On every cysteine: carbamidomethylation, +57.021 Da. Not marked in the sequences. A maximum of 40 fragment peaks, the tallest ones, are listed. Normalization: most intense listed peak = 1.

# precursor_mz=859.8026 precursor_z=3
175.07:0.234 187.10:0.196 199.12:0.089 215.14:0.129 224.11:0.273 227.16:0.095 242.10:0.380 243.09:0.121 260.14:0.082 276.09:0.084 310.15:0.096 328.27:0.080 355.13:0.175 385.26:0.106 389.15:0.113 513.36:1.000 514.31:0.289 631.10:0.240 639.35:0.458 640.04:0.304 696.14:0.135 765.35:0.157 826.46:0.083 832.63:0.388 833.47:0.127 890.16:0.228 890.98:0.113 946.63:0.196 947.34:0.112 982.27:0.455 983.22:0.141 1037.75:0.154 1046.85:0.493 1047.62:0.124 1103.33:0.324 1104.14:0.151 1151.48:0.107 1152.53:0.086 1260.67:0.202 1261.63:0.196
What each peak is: y1 +R 175.07, y3 +PL 385.26, y4 +K 513.36, y7 +PTD 826.46, y11++ 639.35, y12++ +L 696.14, y14++ +CI 832.63, y15++ +D 890.16, y16++ +L 946.63, y17++ +A 982.27, y18++ +E 1046.85, y19++ +L 1103.33, b3 +GTT 260.14, b4++ +L 187.10, y18-H2O++ 1037.75, b3-H2O 242.10, b4-H2O 355.13, y22++ or y11-NH3 1260.67, y4 13C 514.31
Matches:
  GTTLLEALDCILPPTRPTDKPLR: 99%
Modifications: only the fixed ones
Calculated monoisotopic mass: 2576.3996 Da
Mass error: -5.3 ppm
Explained intensity: 66%
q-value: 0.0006
Neutral mass: 2576.386 Da
Cleavage: one end was not made by the enzyme
Stretches of unproven order: G1-T3, C10-I11, P13-R16, P17-D19, P21-L22

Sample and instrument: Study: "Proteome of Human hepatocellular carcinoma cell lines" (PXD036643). The origin of the sample is Homo sapiens. Sample details: run type: fraction series; strain: HCCLM3; material: cultured cells; health: hepatocellular carcinoma; medium: DMEM with 10% fetal bovine serum; extract: whole-cell lysate tryptic peptides, high-pH reversed-phase fractionated; fraction: 1. The peptides come from proteins digested with trypsin. Run on Q Exactive HF, fragmented with HCD. Fragment masses are of low resolution, good to about 0.5 m/z.